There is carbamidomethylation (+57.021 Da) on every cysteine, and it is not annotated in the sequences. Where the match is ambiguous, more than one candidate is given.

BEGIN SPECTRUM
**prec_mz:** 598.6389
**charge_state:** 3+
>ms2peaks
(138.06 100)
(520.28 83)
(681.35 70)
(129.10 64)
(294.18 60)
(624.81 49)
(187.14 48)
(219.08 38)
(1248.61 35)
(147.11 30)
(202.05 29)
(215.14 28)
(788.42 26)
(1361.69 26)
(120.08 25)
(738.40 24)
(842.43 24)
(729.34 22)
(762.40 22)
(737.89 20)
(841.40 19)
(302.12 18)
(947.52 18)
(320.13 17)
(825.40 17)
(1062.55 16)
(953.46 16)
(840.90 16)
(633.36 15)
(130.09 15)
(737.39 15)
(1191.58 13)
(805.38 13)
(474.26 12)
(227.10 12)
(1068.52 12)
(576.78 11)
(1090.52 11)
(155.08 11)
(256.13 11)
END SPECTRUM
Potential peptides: {"AM(ox)TILGEDGKEIPEFK": "confident, 99%"}
PTMs: oxidation on M2; Molecular formula: C79H128N18O27S; Theoretical neutral mass: 1792.8917 Da; Intensity explained: 71%; Residues whose order the peaks leave open: A1-M2, G6-E7, G9-K10, P13-E14
What each peak is:
147.11,y(1)
294.18,y(2)
520.28,y(4)
633.36,y(5)
762.40,y(6)
947.52,y(8)
474.26,y(8)++
1062.55,y(9)
1248.61,y(11)
624.81,y(11)++
1361.69,y(12)
681.35,y(12)++
737.89,y(13)++
788.42,y(14)++
219.08,b(2)
320.13,b(3)
129.10,y(1)-H2O
130.09,y(1)-NH3
155.08,b(2)-CH4SO
256.13,b(3)-CH4SO
302.12,b(3)-H2O
187.14,TI-CO internal
215.14,TI internal
227.10,PE internal
120.08,imm F
738.40,y(13)++ 13C

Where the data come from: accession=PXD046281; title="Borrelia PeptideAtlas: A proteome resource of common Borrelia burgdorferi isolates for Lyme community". The sample was sourced from Borreliella burgdorferi.